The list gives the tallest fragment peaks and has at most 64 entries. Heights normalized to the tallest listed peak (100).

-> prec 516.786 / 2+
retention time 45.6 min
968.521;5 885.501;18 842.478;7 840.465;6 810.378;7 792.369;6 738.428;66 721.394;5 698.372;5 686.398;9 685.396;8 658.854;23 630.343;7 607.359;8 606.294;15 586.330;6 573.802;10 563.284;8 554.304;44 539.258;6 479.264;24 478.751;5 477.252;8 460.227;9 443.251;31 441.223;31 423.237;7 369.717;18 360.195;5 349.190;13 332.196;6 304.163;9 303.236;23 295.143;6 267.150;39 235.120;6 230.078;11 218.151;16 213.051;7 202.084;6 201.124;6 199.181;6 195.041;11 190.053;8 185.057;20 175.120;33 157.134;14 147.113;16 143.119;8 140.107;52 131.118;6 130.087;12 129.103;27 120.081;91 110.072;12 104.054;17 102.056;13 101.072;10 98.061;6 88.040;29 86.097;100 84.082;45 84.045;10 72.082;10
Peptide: FFK(prop)LHER (very likely)
PTMs: propionylation on K3
Chemical formula: C50H73N13O11
Organism: Homo sapiens
Annotated peaks:
  175.120 y1
  304.163 y2
  441.223 y3
  554.304 y4
  738.428 y5
  369.717 y5²⁺
  885.501 y6
  443.251 y6²⁺
  295.143 b2
  479.264 b3
  721.394 y5-NH3
  267.150 a2
  332.196 int(FK(prop))
  84.045 immonium E-H2O
  86.097 immonium L/I
  102.056 immonium E
  110.072 immonium H
  120.081 immonium F

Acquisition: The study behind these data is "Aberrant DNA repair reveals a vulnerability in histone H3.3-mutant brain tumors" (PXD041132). Species of origin: Homo sapiens. Recorded for this sample: strain: U2OS; material: cells (histone gel bands from total extract). The sample was digested using trypsin. Recorded with HCD fragmentation (instrument: Q Exactive HF).